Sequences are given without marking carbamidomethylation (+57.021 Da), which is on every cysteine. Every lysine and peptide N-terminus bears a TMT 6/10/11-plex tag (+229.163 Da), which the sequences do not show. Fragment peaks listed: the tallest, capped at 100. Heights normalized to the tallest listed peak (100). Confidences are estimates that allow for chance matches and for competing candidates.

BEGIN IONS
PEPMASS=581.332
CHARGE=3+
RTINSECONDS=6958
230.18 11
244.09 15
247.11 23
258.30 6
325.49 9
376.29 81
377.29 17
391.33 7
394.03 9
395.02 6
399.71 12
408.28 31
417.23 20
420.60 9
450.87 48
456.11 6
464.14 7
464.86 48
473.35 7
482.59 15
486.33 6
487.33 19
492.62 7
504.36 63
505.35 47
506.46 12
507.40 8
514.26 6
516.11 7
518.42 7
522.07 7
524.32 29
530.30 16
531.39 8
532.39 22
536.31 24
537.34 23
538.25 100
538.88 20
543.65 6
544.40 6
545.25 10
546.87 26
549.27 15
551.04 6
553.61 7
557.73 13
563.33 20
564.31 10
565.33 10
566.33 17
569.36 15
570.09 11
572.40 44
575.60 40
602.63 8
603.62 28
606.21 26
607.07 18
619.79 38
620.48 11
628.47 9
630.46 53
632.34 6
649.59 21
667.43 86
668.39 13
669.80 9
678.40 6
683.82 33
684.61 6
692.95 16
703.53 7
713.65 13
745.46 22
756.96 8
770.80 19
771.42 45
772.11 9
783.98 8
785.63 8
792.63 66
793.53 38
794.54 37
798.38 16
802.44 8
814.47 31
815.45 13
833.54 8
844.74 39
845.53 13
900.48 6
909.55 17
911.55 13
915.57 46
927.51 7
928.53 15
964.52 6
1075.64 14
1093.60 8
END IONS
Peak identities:
* 376.29 = y1 +K
* 504.36 = y2 +Q
* 667.43 = y3 +Y
* 814.47 = y4 +F
* 927.51 = y5 +L
* 258.30 = b2++ +RE
* 928.53 = b5 +WNL
* 1075.64 = b6 +F
* 538.25 = b6++
* 619.79 = b7++ +Y
* 683.82 = b8++ +Q
* 486.33 = y2-H2O
* 487.33 = a2 or y2-NH3
* 575.60 = precursor-H2O+++
* 377.29 = y1 isotope
* 668.39 = y3 isotope
Best candidate: REWNLFYQK [99%]
Modifications: only the fixed ones
Formula: C77[13C]8H126N18[15N]2O19
Monoisotopic mass: 1740.9717 Da
Explained intensity: 29%
Protein's organism: Homo sapiens

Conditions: Species of origin: Homo sapiens. Protease: trypsin. Precursors were fragmented using CID; instrument: Orbitrap Fusion Lumos. Fragments were measured at unit resolution, so match them within 0.5 m/z.